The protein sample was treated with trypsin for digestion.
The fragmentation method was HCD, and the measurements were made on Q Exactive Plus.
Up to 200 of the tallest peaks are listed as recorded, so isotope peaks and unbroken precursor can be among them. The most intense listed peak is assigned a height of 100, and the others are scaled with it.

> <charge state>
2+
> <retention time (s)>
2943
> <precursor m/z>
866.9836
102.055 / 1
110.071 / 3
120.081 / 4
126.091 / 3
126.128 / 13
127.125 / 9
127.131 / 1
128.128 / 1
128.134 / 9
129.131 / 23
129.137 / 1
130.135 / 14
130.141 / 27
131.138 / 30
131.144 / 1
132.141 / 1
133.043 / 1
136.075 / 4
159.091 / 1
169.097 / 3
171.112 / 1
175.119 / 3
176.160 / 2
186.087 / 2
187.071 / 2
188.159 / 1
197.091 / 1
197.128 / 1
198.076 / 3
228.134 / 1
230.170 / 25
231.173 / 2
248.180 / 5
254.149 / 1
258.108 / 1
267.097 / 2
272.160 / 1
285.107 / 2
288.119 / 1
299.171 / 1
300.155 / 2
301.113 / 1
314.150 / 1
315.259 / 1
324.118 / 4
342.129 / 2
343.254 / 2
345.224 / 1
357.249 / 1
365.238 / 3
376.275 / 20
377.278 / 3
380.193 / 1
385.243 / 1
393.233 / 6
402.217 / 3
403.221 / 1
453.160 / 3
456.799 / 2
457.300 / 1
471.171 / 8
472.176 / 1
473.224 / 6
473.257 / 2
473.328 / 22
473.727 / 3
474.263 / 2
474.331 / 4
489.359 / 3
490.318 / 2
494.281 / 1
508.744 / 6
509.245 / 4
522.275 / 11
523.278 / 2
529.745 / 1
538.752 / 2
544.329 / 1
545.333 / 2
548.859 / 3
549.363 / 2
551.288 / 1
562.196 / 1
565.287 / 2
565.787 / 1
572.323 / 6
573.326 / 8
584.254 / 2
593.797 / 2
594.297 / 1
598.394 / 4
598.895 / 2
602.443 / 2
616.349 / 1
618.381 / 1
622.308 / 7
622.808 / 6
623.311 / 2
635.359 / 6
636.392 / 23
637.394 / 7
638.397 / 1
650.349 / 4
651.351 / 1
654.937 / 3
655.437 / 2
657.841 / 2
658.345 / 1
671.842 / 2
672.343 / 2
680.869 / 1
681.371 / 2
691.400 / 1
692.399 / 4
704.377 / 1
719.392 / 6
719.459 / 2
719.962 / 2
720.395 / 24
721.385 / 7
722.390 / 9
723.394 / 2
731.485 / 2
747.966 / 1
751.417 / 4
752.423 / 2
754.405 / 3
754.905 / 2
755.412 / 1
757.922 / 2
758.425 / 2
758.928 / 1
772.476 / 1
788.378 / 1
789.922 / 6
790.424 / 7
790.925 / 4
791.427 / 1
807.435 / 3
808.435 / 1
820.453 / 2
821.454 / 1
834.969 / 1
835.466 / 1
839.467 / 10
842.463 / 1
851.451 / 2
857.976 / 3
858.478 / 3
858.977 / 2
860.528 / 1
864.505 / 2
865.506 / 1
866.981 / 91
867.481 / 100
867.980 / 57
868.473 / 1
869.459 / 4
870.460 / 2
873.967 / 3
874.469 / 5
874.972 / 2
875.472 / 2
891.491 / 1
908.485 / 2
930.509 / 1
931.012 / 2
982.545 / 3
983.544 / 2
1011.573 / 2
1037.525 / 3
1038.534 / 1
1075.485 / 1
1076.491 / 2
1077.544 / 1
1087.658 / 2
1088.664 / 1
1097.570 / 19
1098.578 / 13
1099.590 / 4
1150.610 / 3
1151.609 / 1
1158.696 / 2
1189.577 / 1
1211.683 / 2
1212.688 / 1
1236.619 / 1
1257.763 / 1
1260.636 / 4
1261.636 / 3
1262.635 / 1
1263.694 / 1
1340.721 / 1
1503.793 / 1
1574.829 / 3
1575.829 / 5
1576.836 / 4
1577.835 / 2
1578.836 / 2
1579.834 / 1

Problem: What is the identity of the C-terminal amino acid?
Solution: That is lysine (K).

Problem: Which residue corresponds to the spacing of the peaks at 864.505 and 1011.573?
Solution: Here the gap is 147.068, a match for phenylalanine (F) with its residue mass of 147.068.

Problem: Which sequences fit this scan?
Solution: (+229.16)-YELSFIDYPK(+229.16) - 99%

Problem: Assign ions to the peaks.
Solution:
- 102.055: imm. E
- 120.081: imm. F
- 126.128: reporter ion
- 127.125: reporter ion
- 127.131: reporter ion
- 128.128: reporter ion
- 128.134: reporter ion
- 129.131: reporter ion
- 129.137: reporter ion
- 130.135: reporter ion
- 130.141: reporter ion
- 131.138: reporter ion
- 131.144: reporter ion
- 132.141: reporter ion isotope
- 136.075: imm. Y
- 230.170: cleaved tag
- 231.173: cleaved tag isotope
- 365.238: a1
- 376.275: y1
- 377.278: y1 isotope
- 393.233: b1
- 473.328: y2
- 474.331: y2 isotope
- 494.281: a2
- 522.275: b2
- 523.278: b2 isotope
- 618.381: y3-H2O
- 635.359: b3
- 636.392: y3
- 637.394: y3 isotope
- 638.397: y3 2nd isotope
- 704.377: b4-H2O
- 722.390: b4
- 723.394: b4 isotope
- 751.417: y4
- 752.423: y4 isotope
- 851.451: b5-H2O
- 857.976: parent-H2O++
- 858.478: parent-H2O++ isotope
- 858.977: parent-H2O++ 2nd isotope
- 864.505: y5
- 865.506: y5 isotope
- 866.981: parent++
- 867.481: parent++ isotope
- 867.980: parent++ 2nd isotope
- 869.459: b5
- 870.460: b5 isotope
- 982.545: b6
- 983.544: b6 isotope
- 1011.573: y6
- 1097.570: b7
- 1098.578: b7 isotope
- 1099.590: b7 2nd isotope
- 1211.683: y8
- 1212.688: y8 isotope
- 1260.636: b8
- 1261.636: b8 isotope
- 1262.635: b8 2nd isotope
- 1340.721: y9

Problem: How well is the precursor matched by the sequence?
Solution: The calculated m/z comes out at 866.9817, for an error of +2.2 ppm.

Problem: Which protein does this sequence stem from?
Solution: Beta-barrel porin 2 (E8L03_20175, A0ABX6NK90), residues 227 to 236.

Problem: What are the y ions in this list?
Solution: y1, y2, y3, y4, y5, y6, y8 and y9.

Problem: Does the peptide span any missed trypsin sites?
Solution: No missed cleavages.